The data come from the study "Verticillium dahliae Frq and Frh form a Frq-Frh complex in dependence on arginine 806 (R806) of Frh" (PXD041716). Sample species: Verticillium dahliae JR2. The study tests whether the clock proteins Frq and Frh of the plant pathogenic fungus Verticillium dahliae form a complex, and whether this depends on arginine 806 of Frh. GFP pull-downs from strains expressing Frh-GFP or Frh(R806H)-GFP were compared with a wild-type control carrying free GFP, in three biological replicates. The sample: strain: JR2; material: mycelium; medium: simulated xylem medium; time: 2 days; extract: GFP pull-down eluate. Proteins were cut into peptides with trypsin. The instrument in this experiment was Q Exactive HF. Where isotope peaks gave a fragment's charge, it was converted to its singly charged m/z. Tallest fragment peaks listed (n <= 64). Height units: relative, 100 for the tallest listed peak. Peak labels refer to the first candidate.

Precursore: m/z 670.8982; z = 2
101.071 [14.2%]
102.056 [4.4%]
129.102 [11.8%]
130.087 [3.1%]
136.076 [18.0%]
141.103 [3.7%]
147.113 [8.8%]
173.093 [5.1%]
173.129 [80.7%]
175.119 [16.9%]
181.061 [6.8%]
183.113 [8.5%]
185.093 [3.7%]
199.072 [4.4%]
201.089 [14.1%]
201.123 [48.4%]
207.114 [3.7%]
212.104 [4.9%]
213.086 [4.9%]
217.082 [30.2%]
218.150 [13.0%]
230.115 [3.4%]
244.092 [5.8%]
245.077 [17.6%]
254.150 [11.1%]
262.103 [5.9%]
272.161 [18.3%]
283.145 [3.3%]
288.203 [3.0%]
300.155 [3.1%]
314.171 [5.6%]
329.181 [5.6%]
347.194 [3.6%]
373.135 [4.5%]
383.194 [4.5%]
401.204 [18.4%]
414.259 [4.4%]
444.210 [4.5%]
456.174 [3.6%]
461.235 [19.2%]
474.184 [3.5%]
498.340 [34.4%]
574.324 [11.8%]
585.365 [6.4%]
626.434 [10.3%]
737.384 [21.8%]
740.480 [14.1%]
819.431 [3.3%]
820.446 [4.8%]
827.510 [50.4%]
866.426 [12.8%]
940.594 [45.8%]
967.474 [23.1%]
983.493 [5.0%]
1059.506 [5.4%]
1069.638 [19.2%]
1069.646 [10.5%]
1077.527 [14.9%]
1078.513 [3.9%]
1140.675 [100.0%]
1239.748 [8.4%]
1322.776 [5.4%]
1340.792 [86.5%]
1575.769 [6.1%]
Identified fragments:
y10: 1140.675
parent: 1340.792
a2: 173.129
y7: 827.510
b2: 201.123
y8: 940.594
y4: 498.340
y9: 1069.638
b4: 401.204
b3: 272.161
y1: 175.119
y6: 740.480
int AE: 201.089
b3-H2O: 254.150
y5: 626.434
b2-H2O: 183.113
y11: 1239.748
int AEL: 314.171
int AE-CO: 173.093
int ELSN: 444.210
b4-H2O: 383.194
E immonium: 102.056
y7²⁺: 414.259
int VAE: 300.155
y2: 288.203
Top hit: TVAELSNKPIIR
Chance of being right: 0.99
Runners-up: none in contention
Modifications: none | Calculated mass: 1339.7823 Da | Precursor mass error: -0.4 ppm | Backbone bonds with an ion: 10 of 11 | Precursor neutral mass: 1339.782 Da | Order not shown by the fragments: P9-I10